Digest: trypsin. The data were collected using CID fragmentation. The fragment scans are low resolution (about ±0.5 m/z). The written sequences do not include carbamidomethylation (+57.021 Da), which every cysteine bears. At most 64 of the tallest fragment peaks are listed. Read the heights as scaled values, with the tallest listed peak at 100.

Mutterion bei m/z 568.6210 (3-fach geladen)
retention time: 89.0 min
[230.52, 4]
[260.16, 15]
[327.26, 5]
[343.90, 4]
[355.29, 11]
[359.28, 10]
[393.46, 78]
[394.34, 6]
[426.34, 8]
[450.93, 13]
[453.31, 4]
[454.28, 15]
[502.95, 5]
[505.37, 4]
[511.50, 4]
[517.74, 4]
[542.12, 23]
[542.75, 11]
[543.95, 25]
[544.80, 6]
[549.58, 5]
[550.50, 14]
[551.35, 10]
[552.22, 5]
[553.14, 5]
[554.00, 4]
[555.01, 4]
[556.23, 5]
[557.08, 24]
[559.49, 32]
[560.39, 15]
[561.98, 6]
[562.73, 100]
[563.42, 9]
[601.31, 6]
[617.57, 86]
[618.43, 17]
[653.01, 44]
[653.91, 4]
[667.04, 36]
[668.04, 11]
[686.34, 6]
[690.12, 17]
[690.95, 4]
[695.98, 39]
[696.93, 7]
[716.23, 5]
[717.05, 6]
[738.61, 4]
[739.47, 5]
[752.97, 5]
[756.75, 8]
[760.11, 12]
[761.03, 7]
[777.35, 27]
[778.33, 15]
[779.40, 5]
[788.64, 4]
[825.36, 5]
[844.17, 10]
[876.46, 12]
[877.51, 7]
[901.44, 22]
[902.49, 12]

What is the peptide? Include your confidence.
QGSVVFWDVPERER
Probability: 99%

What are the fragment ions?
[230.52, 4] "?"
[260.16, 15] "?"
[327.26, 5] "?"
[343.90, 4] "?"
[355.29, 11] "?"
[359.28, 10] "?"
[393.46, 78] "y6(2+)"
[394.34, 6] "?"
[426.34, 8] "?"
[450.93, 13] "y7(2+)"
[453.31, 4] "b5-H2O"
[454.28, 15] "b5-NH3"
[502.95, 5] "?"
[505.37, 4] "?"
[511.50, 4] "?"
[517.74, 4] "?"
[542.12, 23] "?"
[542.75, 11] "?"
[543.95, 25] "y8(2+)"
[544.80, 6] "?"
[549.58, 5] "?"
[550.50, 14] "?"
[551.35, 10] "?"
[552.22, 5] "?"
[553.14, 5] "?"
[554.00, 4] "?"
[555.01, 4] "?"
[556.23, 5] "?"
[557.08, 24] "?"
[559.49, 32] "?"
[560.39, 15] "?"
[561.98, 6] "?"
[562.73, 100] "prec-H2O(3+)"
[563.42, 9] "?"
[601.31, 6] "b6-NH3"
[617.57, 86] "y9(2+)"
[618.43, 17] "?"
[653.01, 44] "?"
[653.91, 4] "?"
[667.04, 36] "y10(2+)"
[668.04, 11] "?"
[686.34, 6] "y5"
[690.12, 17] "?"
[690.95, 4] "?"
[695.98, 39] "?"
[696.93, 7] "?"
[716.23, 5] "?"
[717.05, 6] "?"
[738.61, 4] "?"
[739.47, 5] "?"
[752.97, 5] "?"
[756.75, 8] "?"
[760.11, 12] "y12(2+)"
[761.03, 7] "?"
[777.35, 27] "?"
[778.33, 15] "?"
[779.40, 5] "?"
[788.64, 4] "y13(2+)"
[825.36, 5] "?"
[844.17, 10] "?"
[876.46, 12] "?"
[877.51, 7] "?"
[901.44, 22] "b8-H2O"
[902.49, 12] "b8-H2O+i"

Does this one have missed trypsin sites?
It contains 1, located after R12.